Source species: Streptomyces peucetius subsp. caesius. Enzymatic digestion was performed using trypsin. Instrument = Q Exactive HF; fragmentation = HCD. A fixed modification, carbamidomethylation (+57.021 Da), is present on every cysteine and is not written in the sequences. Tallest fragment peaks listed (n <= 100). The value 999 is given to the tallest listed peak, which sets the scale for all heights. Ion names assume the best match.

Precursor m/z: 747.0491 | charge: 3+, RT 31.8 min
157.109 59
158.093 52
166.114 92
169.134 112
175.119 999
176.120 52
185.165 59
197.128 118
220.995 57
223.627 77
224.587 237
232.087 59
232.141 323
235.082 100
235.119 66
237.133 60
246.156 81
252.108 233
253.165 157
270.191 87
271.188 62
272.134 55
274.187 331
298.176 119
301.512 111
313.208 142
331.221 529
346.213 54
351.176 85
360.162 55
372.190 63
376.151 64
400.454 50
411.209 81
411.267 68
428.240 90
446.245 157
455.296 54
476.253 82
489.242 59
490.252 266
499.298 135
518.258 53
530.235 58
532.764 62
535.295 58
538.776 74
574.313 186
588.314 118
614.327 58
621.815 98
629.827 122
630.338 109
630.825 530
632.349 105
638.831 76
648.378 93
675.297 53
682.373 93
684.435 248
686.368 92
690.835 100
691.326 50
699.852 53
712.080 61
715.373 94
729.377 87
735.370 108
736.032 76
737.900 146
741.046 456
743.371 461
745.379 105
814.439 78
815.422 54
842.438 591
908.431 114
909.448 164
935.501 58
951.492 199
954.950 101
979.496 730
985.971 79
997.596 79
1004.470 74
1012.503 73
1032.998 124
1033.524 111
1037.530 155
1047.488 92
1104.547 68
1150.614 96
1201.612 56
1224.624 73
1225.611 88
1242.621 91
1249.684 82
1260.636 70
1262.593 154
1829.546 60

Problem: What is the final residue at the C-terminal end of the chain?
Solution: R (arginine).

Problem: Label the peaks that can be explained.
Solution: 175.119 -> y1 +R, 331.221 -> y2 +R, 166.114 -> y2^2, 446.245 -> y3 +D, 223.627 -> y3^2, 532.764 -> y9^2, 1260.636 -> y11 +PV, 630.825 -> y11^2, 270.191 -> b2 +LR, 614.327 -> b6, 743.371 -> b7 +E, 372.190 -> b7^2, 842.438 -> b8 +V, 979.496 -> b9 +H, 490.252 -> b9^2, 538.776 -> b10^2 +P, 588.314 -> b11^2 +V, 638.831 -> b12^2 +T, 954.950 -> b18^2, 1032.998 -> b19^2 +R, 157.109 -> y1-H2O, 158.093 -> y1-NH3, 313.208 -> y2-H2O, 428.240 -> y3-H2O, 272.134 -> y4-H2O^2, 675.297 -> y5-NH3, 1047.488 -> y9-NH3, 1242.621 -> y11-H2O, 621.815 -> y11-H2O^2, 690.835 -> y12-NH3^2, 253.165 -> b2-NH3, 629.827 -> b12-H2O^2, 686.368 -> b13-H2O^2, 715.373 -> a7, 814.439 -> a8, 741.046 -> prec-H2O^3, 169.134 -> internal PV-CO, 197.128 -> internal PV, 235.119 -> internal HP, 237.133 -> internal VH, 298.176 -> internal PVT, 176.120 -> y1 13C

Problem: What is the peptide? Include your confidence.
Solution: LRESGAEVHPVTLTGMDDRR
Confidence: confident, 99%

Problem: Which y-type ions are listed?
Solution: y1, y2, y3, y9 and y11.

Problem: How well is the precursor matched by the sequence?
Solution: Calculated m/z: 747.0464; error: +3.6 ppm.